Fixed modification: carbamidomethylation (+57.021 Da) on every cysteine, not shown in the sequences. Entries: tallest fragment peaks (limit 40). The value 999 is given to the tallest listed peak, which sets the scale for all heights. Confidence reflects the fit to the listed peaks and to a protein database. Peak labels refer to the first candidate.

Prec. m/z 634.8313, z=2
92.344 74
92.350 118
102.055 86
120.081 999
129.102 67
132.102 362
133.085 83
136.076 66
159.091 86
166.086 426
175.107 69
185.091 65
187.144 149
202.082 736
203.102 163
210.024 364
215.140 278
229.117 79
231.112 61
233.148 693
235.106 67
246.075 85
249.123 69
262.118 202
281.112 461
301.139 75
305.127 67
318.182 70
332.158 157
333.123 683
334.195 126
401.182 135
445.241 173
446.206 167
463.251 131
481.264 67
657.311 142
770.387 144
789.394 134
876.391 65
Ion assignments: 132.10 y1, 233.15 y2, 334.20 y3, 481.26 y4, 202.08 b2, 333.12 b3, 446.21 b4, 215.14 y2-H2O, 463.25 y4-H2O, 770.39 b7-H2O, 305.13 a3, 175.11 TT-CO internal, 185.09 TT-H2O internal, 203.10 TT internal, 231.11 FT-H2O internal, 249.12 FT internal, 120.08 F immonium
Peptide call: SNMIQTIFTTI
Match confidence: firm, 99%
Modifications: none
Chemical formula: C56H93N13O18S
Precursor mass error: -0.1 ppm
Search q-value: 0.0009
From protein: Tenascin (TNC, P24821)
Protein positions: 1964-1974
Protein's organism: Homo sapiens
Measured neutral mass: 1267.648 Da

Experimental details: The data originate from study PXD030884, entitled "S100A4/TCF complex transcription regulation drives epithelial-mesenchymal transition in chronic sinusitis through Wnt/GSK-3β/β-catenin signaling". The sample was obtained from Homo sapiens. Sample details: material: nasal mucosa tissue; clinical group: chronic rhinosinusitis. The peptides come from proteins digested with trypsin. Fragmentation was carried out by HCD, with Q Exactive HF as the instrument.